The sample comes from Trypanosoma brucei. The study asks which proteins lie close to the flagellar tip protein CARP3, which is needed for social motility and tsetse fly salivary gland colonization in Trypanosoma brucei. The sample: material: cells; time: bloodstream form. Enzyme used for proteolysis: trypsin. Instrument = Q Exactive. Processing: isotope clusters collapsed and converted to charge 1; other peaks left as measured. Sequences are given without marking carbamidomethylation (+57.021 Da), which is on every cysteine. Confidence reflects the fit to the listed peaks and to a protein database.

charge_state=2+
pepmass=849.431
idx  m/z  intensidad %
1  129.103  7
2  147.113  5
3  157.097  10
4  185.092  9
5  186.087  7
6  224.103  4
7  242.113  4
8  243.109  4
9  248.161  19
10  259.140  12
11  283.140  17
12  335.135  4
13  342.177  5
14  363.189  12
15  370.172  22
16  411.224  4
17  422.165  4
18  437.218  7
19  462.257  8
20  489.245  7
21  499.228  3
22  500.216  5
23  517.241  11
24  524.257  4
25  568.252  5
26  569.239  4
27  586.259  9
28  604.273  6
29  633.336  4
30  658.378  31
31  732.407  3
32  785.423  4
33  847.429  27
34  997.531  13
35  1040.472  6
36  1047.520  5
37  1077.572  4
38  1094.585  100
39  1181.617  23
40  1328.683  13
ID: SPGQFSPPNQPVVN[Deamidated]TK (almost certain)
Modifications: deamidation on N14
Formula: C75H116N20O25
Explained intensity: 83%
Protein: Flagellar attachment zone protein 1 conserved domain-containing protein (1F7.250, Q586D0)
Order taken from the database: S1-P2, P8-Q10, P11-V12
Ions assigned: 147.113 [y1], 248.161 [y2], 363.189 [y3], 462.257 [y4], 658.378 [y6], 997.531 [y9], 1094.585 [y10], 1181.617 [y11], 1328.683 [y12], 185.092 [b2], 242.113 [b3], 370.172 [b4], 517.241 [b5], 604.273 [b6], 1040.472 [b10], 129.103 [y1-H2O], 224.103 [b3-H2O], 499.228 [b5-H2O], 500.216 [b5-NH3], 586.259 [b6-H2O], 157.097 [a2], 342.177 [a4], 489.245 [a5], 186.087 [internal GQ], 243.109 [internal NQ], 283.140 [internal PGQ], 411.224 [internal PVVN[Deamidated]], 437.218 [internal PPNQ], 633.336 [internal PPNQPV]